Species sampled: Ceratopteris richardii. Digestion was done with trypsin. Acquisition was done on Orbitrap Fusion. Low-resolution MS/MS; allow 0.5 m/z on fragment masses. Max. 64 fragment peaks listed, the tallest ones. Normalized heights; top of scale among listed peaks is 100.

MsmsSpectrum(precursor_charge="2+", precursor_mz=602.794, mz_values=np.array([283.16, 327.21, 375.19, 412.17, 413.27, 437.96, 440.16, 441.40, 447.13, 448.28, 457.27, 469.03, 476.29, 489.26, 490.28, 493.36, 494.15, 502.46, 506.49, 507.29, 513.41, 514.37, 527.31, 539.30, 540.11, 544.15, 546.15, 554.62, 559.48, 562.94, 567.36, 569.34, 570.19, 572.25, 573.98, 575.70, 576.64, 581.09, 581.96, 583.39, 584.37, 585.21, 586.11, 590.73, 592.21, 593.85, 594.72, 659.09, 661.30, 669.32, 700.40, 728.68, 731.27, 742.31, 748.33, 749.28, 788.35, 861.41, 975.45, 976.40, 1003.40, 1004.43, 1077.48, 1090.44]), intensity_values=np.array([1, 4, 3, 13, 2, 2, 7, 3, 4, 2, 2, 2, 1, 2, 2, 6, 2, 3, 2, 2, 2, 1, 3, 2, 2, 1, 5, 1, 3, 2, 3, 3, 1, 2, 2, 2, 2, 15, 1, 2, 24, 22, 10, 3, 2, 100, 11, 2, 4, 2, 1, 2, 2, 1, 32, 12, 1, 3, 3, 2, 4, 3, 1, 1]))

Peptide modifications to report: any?
None to report.

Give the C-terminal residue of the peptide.
Lysine, K.

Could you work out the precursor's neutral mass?
By the relation M = (m/z − 1.00728) × 2, M is 1203.573 Da.

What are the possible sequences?
QTNISDVNGEK
Confidence in the match: secure, 99%

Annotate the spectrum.
p-H2O++ at 593.85; y7 at 748.33; y7 isotope at 749.28; b4-NH3 at 440.16; y6 at 661.30; b3-NH3 at 327.21; y4 at 447.13; y9 at 975.45; b5-NH3 at 527.31; y8 at 861.41; y9 isotope at 976.40